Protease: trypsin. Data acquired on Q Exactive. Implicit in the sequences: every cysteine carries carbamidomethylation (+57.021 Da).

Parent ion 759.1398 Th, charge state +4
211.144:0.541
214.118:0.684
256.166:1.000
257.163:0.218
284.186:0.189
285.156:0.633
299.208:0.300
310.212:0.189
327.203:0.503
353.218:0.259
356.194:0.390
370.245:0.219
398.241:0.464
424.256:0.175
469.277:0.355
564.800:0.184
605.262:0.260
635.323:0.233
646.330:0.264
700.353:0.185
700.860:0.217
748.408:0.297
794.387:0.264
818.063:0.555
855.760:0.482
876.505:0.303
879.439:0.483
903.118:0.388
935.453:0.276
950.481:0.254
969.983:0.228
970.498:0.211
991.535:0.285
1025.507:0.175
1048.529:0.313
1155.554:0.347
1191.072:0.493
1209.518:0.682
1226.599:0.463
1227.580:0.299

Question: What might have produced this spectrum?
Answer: LAAAAALAANEQGKFWEYHDKLFANQR, probability 99%

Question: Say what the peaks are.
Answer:
214.118  int(AAA)
256.166  b3
285.156  int(AAAA)
299.208  a4
327.203  b4
370.245  a5
398.241  b5
469.277  b6
564.800  y9 2+
635.323  y5
646.330  y10 2+
748.408  y6
794.387  y19 3+
818.063  y20 3+
855.760  y21 3+
876.505  y7
879.439  y22 3+
903.118  y23 3+
950.481  y25 3+
969.983  y15 2+
991.535  y8
1025.507  y16-NH3 2+
1155.554  y18 2+
1191.072  y19 2+
1226.599  y20 2+

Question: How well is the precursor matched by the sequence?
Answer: From the calculated m/z, 759.1387, an error of +1.5 ppm follows.

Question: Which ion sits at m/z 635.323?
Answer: m/z 635.323 represents y5, namely the last 5 residues (FANQR), charge 1+.